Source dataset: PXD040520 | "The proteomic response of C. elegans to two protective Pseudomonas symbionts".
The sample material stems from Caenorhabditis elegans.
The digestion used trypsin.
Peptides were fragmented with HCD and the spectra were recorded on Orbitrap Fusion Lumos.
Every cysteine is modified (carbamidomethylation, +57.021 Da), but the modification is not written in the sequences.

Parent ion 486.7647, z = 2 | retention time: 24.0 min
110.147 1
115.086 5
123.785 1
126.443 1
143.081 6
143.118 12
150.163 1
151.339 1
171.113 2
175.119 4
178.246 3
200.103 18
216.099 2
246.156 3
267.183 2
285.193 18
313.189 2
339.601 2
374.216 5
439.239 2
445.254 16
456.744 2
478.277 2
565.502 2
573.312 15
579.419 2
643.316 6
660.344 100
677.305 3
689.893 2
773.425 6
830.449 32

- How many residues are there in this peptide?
  It has 10 residues.

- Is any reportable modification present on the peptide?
  No, none to report.

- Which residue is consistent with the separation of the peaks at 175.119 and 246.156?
  They sit 71.037 apart, and that matches alanine (A) (residue mass 71.037).

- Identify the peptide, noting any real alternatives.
  AAGISQAQAR, 0.99

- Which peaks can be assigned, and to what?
  660.344: y6
830.449: y8
200.103: b3
285.193: a4
445.254: y4
573.312: y5
143.118: internal-GI-CO
143.081: b2
773.425: y7
643.316: y6-NH3
115.086: a2
374.216: y3
175.119: y1
246.156: y2
171.113: internal-GI
313.189: b4
216.099: internal-SQ

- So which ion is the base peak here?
  The peak at m/z 660.344 is the ion y6, which here means the last 6 residues (SQAQAR), charge 1+.

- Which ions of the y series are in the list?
  y1, y2, y3, y4, y5, y6, y7 and y8.

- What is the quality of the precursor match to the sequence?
  Calculated m/z 486.7647 implies an error of 0.0 ppm.